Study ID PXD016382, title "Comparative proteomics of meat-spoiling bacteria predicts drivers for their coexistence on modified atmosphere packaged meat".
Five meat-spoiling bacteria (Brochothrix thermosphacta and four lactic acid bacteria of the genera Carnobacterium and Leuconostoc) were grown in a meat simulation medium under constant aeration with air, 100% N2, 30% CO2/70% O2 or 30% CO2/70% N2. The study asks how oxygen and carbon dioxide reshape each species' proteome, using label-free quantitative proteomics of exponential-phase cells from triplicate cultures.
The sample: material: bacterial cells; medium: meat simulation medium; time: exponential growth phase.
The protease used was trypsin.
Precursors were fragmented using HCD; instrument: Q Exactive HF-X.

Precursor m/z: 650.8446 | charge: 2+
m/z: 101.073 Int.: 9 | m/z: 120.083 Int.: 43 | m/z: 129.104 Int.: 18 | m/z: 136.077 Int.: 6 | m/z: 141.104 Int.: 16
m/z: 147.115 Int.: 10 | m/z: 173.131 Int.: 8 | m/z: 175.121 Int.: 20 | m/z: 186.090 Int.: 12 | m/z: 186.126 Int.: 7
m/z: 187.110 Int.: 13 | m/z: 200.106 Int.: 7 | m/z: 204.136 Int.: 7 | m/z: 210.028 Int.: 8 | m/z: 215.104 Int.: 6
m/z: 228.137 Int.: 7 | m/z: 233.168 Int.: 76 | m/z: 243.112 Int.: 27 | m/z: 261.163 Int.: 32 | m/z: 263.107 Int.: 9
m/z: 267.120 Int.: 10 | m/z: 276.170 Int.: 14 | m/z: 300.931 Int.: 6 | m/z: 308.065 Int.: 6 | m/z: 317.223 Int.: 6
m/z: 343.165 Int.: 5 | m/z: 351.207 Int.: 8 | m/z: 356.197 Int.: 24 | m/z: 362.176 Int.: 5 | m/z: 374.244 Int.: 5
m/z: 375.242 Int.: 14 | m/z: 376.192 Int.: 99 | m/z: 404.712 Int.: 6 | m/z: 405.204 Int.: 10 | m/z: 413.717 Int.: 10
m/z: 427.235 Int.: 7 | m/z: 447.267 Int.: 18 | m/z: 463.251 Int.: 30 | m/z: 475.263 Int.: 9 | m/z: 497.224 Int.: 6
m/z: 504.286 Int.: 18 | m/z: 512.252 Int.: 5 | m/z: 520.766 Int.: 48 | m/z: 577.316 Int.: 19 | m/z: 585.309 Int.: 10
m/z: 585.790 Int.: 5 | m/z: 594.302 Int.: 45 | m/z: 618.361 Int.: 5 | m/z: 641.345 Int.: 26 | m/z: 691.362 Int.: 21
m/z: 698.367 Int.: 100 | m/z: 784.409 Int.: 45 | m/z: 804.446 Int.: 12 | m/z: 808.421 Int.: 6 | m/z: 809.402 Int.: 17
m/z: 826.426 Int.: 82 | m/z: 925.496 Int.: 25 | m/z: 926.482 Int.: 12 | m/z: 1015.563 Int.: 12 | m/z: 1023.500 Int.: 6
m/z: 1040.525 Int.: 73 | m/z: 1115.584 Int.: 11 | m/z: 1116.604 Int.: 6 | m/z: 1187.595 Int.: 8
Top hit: LFDVQGHEVTR
Reliability: 99%
Modified residues: none; Chemical formula: C57H89N17O18; Explained intensity: 73%; Source protein: Glutamine--fructose-6-phosphate aminotransferase [isomerizing] (glmS, A0AB35G0H0); Organism: Leuconostoc gelidum; Measured neutral mass: 1299.675 Da; Residues whose order the peaks leave open: none
Labelled peaks: 101.07 -> immonium Q; 120.08 -> immonium F; 175.12 -> y1; 186.09 -> QG internal; 187.11 -> DV-CO internal; 215.10 -> DV internal; 228.14 -> VQ internal; 233.17 -> a2; 261.16 -> b2; 263.11 -> FD internal; 276.17 -> y2; 343.17 -> DVQ internal; 362.18 -> FDV internal; 375.24 -> y3; 376.19 -> b3; 404.71 -> y7-H2O^2; 405.20 -> y7-NH3^2; 413.72 -> y7^2; 447.27 -> a4; 463.25 -> y8^2; 475.26 -> b4; 504.29 -> y4; 512.25 -> y9-NH3^2; 520.77 -> y9^2; 585.31 -> b5-H2O; 585.79 -> y10-NH3^2; 594.30 -> y10^2; 641.35 -> y5; 698.37 -> y6; 808.42 -> y7-H2O; 809.40 -> y7-NH3; 826.43 -> y7; 925.50 -> y8; 1023.50 -> y9-NH3; 1040.53 -> y9; 1187.60 -> y10